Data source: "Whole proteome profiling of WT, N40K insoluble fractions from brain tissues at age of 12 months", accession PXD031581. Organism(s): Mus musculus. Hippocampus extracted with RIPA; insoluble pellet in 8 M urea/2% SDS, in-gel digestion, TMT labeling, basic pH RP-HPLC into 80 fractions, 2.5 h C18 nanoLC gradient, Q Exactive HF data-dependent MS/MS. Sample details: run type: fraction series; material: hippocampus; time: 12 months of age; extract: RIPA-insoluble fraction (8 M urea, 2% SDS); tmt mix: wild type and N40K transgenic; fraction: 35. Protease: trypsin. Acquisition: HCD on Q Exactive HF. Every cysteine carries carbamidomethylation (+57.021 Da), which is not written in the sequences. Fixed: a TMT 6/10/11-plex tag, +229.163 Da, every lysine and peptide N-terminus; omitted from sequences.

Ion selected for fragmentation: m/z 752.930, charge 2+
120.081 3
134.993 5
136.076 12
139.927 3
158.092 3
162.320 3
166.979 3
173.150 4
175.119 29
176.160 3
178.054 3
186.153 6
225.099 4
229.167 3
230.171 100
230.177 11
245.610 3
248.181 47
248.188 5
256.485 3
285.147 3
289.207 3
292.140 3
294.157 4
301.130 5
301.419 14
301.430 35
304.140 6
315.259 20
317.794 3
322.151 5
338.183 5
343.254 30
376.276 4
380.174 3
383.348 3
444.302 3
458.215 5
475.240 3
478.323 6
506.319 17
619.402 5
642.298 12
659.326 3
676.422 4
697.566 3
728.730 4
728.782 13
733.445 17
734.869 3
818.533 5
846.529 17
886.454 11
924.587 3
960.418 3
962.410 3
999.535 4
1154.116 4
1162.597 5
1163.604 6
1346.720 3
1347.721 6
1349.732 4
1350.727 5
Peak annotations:
y1 +R: 175.119
y2 +Y: 338.183
y3 +H: 475.240
y5 +PS: 659.326
y8 +GGL: 886.454
y9 +L: 999.535
y10 +Y: 1162.597
b1 +L: 343.254
b2 +Y: 506.319
b3 +L: 619.402
b4 +G: 676.422
b5 +G: 733.445
b6 +L: 846.529
y1-NH3: 158.092
y3-NH3: 458.215
y5-NH3: 642.298
a1: 315.259
a2: 478.323
a6: 818.533
internal PSH-H2O: 304.140
internal PSH: 322.151
imm. Y: 136.076
intact tag: 230.171
y10 iso1: 1163.604
Peptide: LYLGGLPSHYR (confidence 0.99)
Modifications: only the fixed ones; Chemical formula: C68[13C]4H110N17[15N]O17; Calculated monoisotopic mass: 1503.8401 Da; Explained intensity: 58%; Bonds covered: 9 of 10; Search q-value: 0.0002; From protein: Laminin subunit alpha-1 (Lama1, P19137); Species: Mus musculus; Order taken from the database: P7-S8